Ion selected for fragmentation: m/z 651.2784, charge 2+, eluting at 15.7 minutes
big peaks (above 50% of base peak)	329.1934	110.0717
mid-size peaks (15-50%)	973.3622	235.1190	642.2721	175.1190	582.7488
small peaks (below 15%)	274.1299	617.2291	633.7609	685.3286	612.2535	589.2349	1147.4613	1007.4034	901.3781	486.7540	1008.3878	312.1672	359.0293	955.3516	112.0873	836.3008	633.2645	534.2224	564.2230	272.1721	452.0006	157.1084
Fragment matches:
110.0717	immonium H
112.0873	immonium R-NH3
157.1084	y1-H2O
175.1190	y1
235.1190	b2
272.1721	y2
274.1299	b3-H2O
312.1672	y3-NH3
329.1934	y3
534.2224	y11^2
564.2230	b12^2
582.7488	y12^2
589.2349	a6
617.2291	b6
642.2721	precursor-H2O^2
685.3286	y7
955.3516	b10-H2O
973.3622	b10
1147.4613	y12-NH3
Proposed sequence: HPGSSEPGSDGPR plus a sodium ion in place of a proton (+21.982 Da), site not determined
Estimated confidence: strong
Measured neutral mass: 1300.542 Da

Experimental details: Sample source (organism): Equus caballus. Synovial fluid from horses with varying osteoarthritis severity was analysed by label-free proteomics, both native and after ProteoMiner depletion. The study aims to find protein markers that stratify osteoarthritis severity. Sample conditions: material: synovial fluid; extract: native (no depletion). The enzyme used for digestion was trypsin. Which instrument? Q Exactive.